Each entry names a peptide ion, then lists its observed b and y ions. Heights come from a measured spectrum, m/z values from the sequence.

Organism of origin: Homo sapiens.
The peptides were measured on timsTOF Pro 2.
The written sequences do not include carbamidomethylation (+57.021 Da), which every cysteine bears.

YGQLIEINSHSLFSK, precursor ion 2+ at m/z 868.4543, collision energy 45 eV
349.15 ... 1000 "b3"
462.23 ... 614 "b4"
494.30 ... 333 "y4"
575.32 ... 254 "b5"
581.33 ... 434 "y5"
704.36 ... 324 "b6"
805.42 ... 303 "y7"
919.46 ... 123 "y8"
1032.55 ... 250 "y9"
1155.58 ... 171 "b10"
1161.59 ... 500 "y10"
1274.67 ... 272 "y11"
1387.76 ... 241 "y12"

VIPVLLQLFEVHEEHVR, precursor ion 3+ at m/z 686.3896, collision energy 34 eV
669.33 ... 327 "y5"
711.86 ... 384 "y11 2+"
768.40 ... 398 "y12 2+"
806.39 ... 588 "y6"
824.94 ... 1000 "y13 2+"
905.46 ... 313 "y7"
923.00 ... 346 "y15 2+"
979.55 ... 242 "y16 2+"
1181.57 ... 194 "y9"
1422.71 ... 265 "y11"

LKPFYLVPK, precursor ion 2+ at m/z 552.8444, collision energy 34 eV
242.19 ... 171 "b2"
343.23 ... 550 "y3"
456.32 ... 407 "y4"
619.38 ... 671 "y5"
766.45 ... 636 "y6"
861.52 ... 407 "b7"
863.50 ... 1000 "y7"
958.58 ... 564 "b8"
991.60 ... 357 "y8"

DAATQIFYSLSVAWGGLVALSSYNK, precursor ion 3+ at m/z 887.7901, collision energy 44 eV
424.22 ... 581 "y3"
487.21 ... 312 "b5"
511.25 ... 914 "y4"
600.30 ... 204 "b6"
647.84 ... 742 "y12 2+"
683.36 ... 785 "y13 2+"
711.37 ... 237 "y6"
747.37 ... 452 "b7"
782.40 ... 1000 "y7"
881.47 ... 677 "y8"
910.43 ... 333 "b8"
1051.58 ... 344 "y10"
1108.60 ... 677 "y11"
1197.58 ... 882 "b11"
1294.68 ... 731 "y12"
1367.68 ... 323 "b13"

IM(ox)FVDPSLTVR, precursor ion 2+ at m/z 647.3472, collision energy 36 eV
261.13 ... 209 "b2"
375.24 ... 322 "y3"
408.20 ... 314 "b3"
488.32 ... 206 "y4"
507.26 ... 187 "b4"
575.35 ... 152 "y5"
622.29 ... 190 "b5"
672.40 ... 204 "y6"
787.43 ... 341 "y7"
886.50 ... 1000 "y8"
919.46 ... 62 "b8"
1020.51 ... 87 "b9"
1033.57 ... 885 "y9"
1119.58 ... 119 "b10"
1180.60 ... 71 "y10"

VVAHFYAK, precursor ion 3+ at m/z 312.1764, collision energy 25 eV
333.17 ... 1000 "y5 2+"
368.69 ... 396 "y6 2+"
381.21 ... 458 "y3"
407.24 ... 344 "b4"
528.28 ... 635 "y4"
665.34 ... 474 "y5"
736.38 ... 120 "y6"

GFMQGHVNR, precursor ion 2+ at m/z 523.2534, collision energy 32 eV
289.16 ... 218 "y2"
388.23 ... 428 "y3"
464.20 ... 144 "b4"
525.29 ... 203 "y4"
582.31 ... 406 "y5"
710.37 ... 1000 "y6"
757.35 ... 210 "b7"
841.41 ... 712 "y7"
871.39 ... 78 "b8"